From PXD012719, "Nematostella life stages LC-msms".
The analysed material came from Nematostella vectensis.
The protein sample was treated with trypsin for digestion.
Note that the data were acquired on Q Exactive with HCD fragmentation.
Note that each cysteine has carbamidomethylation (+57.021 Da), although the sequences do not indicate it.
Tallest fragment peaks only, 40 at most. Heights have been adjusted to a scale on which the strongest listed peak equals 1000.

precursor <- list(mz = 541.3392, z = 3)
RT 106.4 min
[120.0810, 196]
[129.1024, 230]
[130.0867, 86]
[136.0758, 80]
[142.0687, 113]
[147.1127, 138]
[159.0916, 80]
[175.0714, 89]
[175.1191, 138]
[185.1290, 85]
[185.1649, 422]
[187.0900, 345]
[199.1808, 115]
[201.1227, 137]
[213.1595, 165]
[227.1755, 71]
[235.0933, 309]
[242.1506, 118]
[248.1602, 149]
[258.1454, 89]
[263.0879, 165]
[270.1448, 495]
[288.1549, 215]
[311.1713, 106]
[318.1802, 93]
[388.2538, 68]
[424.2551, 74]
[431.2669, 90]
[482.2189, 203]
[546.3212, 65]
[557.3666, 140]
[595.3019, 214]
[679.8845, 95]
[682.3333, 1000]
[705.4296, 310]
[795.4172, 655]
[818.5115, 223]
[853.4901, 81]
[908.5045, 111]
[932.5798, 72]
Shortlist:
1) VLALVGHLYVPLVTK, good, 90%
Mods: none | Molecular formula: C79H132N18O18 | Theoretical neutral mass: 1620.9967 Da | Precursor error: -0.6 ppm | Intensity explained: 23% | Backbone bonds with an ion: 5 of 14 | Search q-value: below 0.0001 | Species: Nematostella vectensis | Order not fixed by the main ion series: V1-L2, A3-H7, L8-V10, P11-V13
Fragment ions: y1-H2O+ = 129.1024; y1-NH3+ = 130.0867; imm. Y = 136.0758; y1+ = 147.1127; a2+ = 185.1649; b2+ = 213.1595; y2+ = 248.1602; y5+ = 557.3666; y13++ = 705.4296; y8+ = 932.5798